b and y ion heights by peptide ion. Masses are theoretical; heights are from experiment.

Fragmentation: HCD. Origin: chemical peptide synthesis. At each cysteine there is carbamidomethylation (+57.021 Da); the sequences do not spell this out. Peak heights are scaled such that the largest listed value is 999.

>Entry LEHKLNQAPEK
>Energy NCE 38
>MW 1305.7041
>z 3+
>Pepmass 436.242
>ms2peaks
(147.113 440) (y1),(187.108 50) (y3(2+)),(243.134 130) (b2),(276.155 210) (y2),(368.211 40) (b6(2+)),(373.208 999) (y3),(380.193 180) (b3),(444.245 260) (y4),(508.288 90) (b4),(532.796 120) (y9(2+))
(572.304 70) (y5),(621.372 110) (b5),(686.347 100) (y6),(735.415 10) (b6),(799.431 200) (y7),(927.526 120) (y8)
$$$$

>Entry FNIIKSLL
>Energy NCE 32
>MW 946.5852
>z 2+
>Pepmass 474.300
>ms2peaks
(132.102 270) (y1),(262.119 999) (b2),(375.203 130) (b3),(460.313 549) (y4),(573.397 370) (y5),(686.481 130) (y6),(703.414 90) (b6),(800.524 130) (y7)
$$$$

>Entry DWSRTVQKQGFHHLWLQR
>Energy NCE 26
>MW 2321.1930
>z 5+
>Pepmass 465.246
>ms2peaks
(175.119 222) (y1),(302.114 666) (b2),(303.178 666) (y2),(358.216 222) (y5(2+)),(416.262 999) (y3),(426.746 555) (y6(2+)),(441.235 111) (y10(3+)),(483.934 111) (y11(3+)),(495.275 333) (y7(2+)),(526.620 333) (y12(3+))
(536.599 222) (b13(3+)),(559.643 111) (y13(3+)),(574.294 222) (b14(3+)),(593.325 222) (y14(3+)),(597.320 555) (y9(2+)),(602.341 999) (y4),(661.349 222) (y10(2+)),(715.425 222) (y5),(725.397 111) (y11(2+)),(735.865 222) (b12(2+))
$$$$

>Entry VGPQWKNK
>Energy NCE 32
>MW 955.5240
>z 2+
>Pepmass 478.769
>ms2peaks
(147.113 100) (y1),(157.097 100) (b2),(261.156 160) (y2),(352.198 10) (y5(2+)),(382.208 30) (b4),(389.251 90) (y3),(400.724 889) (y6(2+)),(429.235 999) (y7(2+)),(568.288 20) (b5),(575.330 290) (y4)
(696.383 20) (b6),(703.389 130) (y5),(800.441 180) (y6),(810.426 30) (b7),(857.463 240) (y7)
$$$$

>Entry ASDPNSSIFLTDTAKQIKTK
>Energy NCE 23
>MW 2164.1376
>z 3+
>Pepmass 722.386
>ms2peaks
(147.113 40) (y1),(159.076 94) (b2),(248.160 13) (y2),(274.103 121) (b3),(567.330 27) (y10(2+)),(572.231 13) (b6),(623.872 40) (y11(2+)),(697.406 94) (y12(2+)),(753.948 54) (y13(2+)),(797.464 121) (y14(2+))
(840.980 162) (y15(2+)),(898.002 175) (y16(2+)),(946.528 999) (y17(2+)),(1004.042 324) (y18(2+)),(1047.557 67) (y19(2+)),(1133.652 27) (y10)
$$$$

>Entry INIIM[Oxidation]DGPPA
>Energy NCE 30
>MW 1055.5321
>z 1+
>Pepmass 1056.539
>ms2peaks
(187.108 220) (y2),(228.134 529) (b2),(284.160 999) (y3),(341.182 110) (y4),(341.218 490) (b3),(454.302 110) (b4),(601.338 110) (b5),(603.244 190) (y6),(716.365 100) (b6)
$$$$

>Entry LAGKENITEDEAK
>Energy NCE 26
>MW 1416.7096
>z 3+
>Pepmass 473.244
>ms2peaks
(147.113 40) (y1),(185.128 120) (b2),(218.150 100) (y2),(346.659 30) (y6(2+)),(347.193 40) (y3),(414.235 10) (b8(2+)),(462.219 90) (y4),(588.791 60) (y10(2+)),(591.262 180) (y5),(613.330 170) (b6)
(617.302 619) (y11(2+)),(652.820 999) (y12(2+)),(692.310 390) (y6),(726.414 50) (b7),(805.394 40) (y7),(919.437 60) (y8),(1048.479 100) (y9)
$$$$

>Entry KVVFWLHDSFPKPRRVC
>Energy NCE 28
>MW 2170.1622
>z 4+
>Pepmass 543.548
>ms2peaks
(179.048 291) (y1),(228.171 42) (b2),(455.769 42) (b7(2+)),(456.763 42) (y7(2+)),(466.907 416) (y11(3+)),(504.602 83) (y12(3+)),(513.282 42) (b8(2+)),(566.628 250) (y13(3+)),(573.814 291) (y9(2+)),(615.651 458) (y14(3+))
(631.327 541) (y10(2+)),(648.674 999) (y15(3+)),(660.387 83) (b5),(681.696 624) (y16(3+)),(699.857 624) (y11(2+)),(756.399 208) (y12(2+)),(773.471 83) (b6),(849.438 166) (y13(2+)),(922.972 125) (y14(2+))
$$$$

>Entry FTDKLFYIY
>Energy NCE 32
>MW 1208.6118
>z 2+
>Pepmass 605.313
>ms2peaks
(182.081 889) (y1),(249.123 100) (b2),(295.165 210) (y2),(364.150 40) (b3),(492.245 130) (b4),(605.329 330) (b5),(752.398 470) (b6),(915.461 999) (b7),(961.503 50) (y7),(1028.545 140) (b8)
(1062.551 30) (y8)
$$$$

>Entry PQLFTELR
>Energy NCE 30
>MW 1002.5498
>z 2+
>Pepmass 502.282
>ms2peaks
(175.119 60) (y1),(226.119 649) (b2),(288.203 220) (y2),(333.184 20) (y5(2+)),(339.203 160) (b3),(417.246 40) (y3),(453.756 10) (y7(2+)),(486.271 20) (b4),(518.293 160) (y4),(665.362 480) (y5)
(716.361 20) (b6),(778.446 999) (y6),(906.504 350) (y7)
$$$$

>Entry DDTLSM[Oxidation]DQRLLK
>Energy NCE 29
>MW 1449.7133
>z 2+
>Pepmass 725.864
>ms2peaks
(147.113 569) (y1),(231.061 340) (b2),(260.197 270) (y2),(332.109 999) (b3),(373.281 90) (y3),(445.193 220) (b4),(460.255 20) (y7(2+)),(503.771 280) (y8(2+)),(529.382 140) (y4),(532.225 130) (b5)
(539.727 310) (b9(2+)),(560.313 250) (y9(2+)),(596.269 120) (b10(2+)),(610.837 739) (y10(2+)),(652.811 40) (b11(2+)),(657.441 529) (y5),(668.350 300) (y11(2+)),(772.468 250) (y6),(794.287 50) (b7),(919.503 210) (y7)
(1006.535 749) (y8),(1078.447 150) (b9),(1119.619 110) (y9),(1191.531 170) (b10),(1304.615 270) (b11)
$$$$

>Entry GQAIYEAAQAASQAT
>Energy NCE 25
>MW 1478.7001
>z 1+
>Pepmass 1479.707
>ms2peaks
(370.208 20) (b4),(406.193 20) (y4),(477.230 30) (y5),(533.272 30) (b5),(548.267 50) (y6),(662.314 70) (b6),(676.326 300) (y7),(733.352 170) (b7),(747.363 260) (y8),(804.389 320) (b8)
(818.400 210) (y9),(932.447 539) (b9),(947.443 70) (y10),(1003.484 959) (b10),(1074.521 999) (b11),(1110.506 120) (y11),(1161.553 410) (b12),(1223.590 20) (y12),(1289.612 569) (b13),(1294.627 30) (y13)
(1360.649 999) (b14)
$$$$

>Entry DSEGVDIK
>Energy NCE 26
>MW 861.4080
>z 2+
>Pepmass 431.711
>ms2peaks
(147.113 180) (y1),(203.066 380) (b2),(260.197 260) (y2),(332.109 50) (b3),(374.198 60) (y7(2+)),(375.224 270) (y3),(389.130 40) (b4),(474.292 90) (y4),(488.199 30) (b5),(531.314 999) (y5)
(660.356 589) (y6),(747.388 40) (y7)
$$$$

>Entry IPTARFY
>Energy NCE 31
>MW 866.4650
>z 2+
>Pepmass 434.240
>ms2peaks
(182.081 20) (y1),(211.144 30) (b2),(329.150 20) (y2),(377.698 599) (y6(2+)),(485.251 30) (y3),(556.288 330) (y4),(657.336 999) (y5),(754.388 609) (y6)
$$$$